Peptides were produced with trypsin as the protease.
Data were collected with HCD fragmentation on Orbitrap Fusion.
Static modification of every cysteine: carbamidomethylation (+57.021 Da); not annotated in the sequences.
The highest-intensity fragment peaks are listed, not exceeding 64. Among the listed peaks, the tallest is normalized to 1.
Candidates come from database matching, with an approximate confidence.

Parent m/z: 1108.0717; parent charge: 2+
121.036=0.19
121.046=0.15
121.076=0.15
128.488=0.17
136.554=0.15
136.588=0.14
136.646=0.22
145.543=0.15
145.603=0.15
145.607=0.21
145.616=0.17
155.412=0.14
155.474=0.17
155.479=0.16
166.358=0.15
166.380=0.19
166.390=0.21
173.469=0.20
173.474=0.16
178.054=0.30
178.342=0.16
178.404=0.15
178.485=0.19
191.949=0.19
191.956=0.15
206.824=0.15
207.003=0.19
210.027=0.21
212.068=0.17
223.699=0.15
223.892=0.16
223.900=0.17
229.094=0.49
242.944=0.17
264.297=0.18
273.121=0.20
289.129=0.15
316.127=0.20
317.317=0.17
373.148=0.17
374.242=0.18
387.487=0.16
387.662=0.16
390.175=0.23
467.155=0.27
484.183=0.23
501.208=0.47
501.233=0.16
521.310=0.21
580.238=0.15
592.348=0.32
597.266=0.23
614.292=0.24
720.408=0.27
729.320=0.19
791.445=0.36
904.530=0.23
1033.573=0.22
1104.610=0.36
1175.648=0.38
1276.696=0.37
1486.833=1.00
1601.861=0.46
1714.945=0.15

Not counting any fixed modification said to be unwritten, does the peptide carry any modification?
None to report.

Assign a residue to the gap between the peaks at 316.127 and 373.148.
The residue matching the gap of 57.021 is glycine (G), residue mass 57.021.

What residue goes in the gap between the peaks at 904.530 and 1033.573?
A gap of 129.043 fits glutamate (E), residue mass 129.043.

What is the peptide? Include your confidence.
NNSGQIDPLTAAELAQAFNIK
Posterior probability: 0.99
Close rivals: nothing close

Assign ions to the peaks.
1486.833 y14+ | 229.094 b2+ | 501.208 b5+ | 1601.861 y15+ | 1175.648 y11+ | 1276.696 y12+ | 1104.610 y10+ | 791.445 y7+ | 592.348 y5+ | 720.408 y6+ | 614.292 b6+ | 484.183 b5-NH3+ | 597.266 b6-NH3+ | 904.530 y8+ | 1033.573 y9+ | 521.310 y4+ | 316.127 b3+ | 273.121 int SGQ | 729.320 b7+ | 374.242 y3+ | 373.148 b4+ | 212.068 b2-NH3+ | 1714.945 y16+

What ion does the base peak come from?
Identity of m/z 1486.833: y14+ - the last 14 residues (PLTAAELAQAFNIK), charge 1+.

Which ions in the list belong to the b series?
b2, b3, b4, b5, b6 and b7.

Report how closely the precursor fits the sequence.
Expected m/z 1108.0713; deviation +0.4 ppm.